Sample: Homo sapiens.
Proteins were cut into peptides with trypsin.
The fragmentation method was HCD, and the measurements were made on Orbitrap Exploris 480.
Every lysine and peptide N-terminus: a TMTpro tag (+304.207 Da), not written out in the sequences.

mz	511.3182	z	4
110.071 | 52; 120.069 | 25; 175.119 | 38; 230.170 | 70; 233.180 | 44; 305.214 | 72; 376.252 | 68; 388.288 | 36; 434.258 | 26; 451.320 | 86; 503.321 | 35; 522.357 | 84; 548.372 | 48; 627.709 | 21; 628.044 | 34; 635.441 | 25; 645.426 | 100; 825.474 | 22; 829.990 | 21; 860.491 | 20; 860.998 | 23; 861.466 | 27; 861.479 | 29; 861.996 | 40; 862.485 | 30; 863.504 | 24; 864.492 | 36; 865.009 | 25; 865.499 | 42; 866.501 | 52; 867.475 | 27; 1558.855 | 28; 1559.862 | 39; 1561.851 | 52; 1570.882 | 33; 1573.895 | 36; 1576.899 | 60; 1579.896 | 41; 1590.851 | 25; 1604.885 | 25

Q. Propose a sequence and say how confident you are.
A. EKRQEQIAK
Confidence: 99%

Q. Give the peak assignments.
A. 305.214 = tag ion | 434.258 = b1 | 451.320 = y1 | 503.321 = b3-17^2 | 522.357 = y2 | 635.441 = y3